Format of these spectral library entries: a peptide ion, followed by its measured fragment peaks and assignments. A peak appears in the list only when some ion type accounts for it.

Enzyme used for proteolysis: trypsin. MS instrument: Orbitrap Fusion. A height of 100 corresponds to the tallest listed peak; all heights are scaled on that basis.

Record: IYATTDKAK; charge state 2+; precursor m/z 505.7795
> 129.102 : 15 (y1-H2O)
> 130.086 : 8 (y1-NH3)
> 136.075 : 35 (imm Y)
> 147.112 : 4 (y1)
> 218.150 : 5 (y2)
> 244.128 : 3 (int DK)
> 249.159 : 86 (a2)
> 277.154 : 38 (b2)
> 345.176 : 4 (int TDK)
> 346.245 : 9 (y3)
> 348.191 : 8 (b3)
> 358.698 : 4 (y7-H2O^2+)
> 367.707 : 7 (y7^2+)
> 440.233 : 4 (y8-H2O^2+)
> 449.239 : 18 (b4)
> 461.267 : 4 (y4)
> 562.318 : 10 (y5)
> 663.366 : 31 (y6)
> 716.396 : 12 (y7-H2O)
> 734.403 : 100 (y7)
> 897.466 : 32 (y8)
ID confidence: confident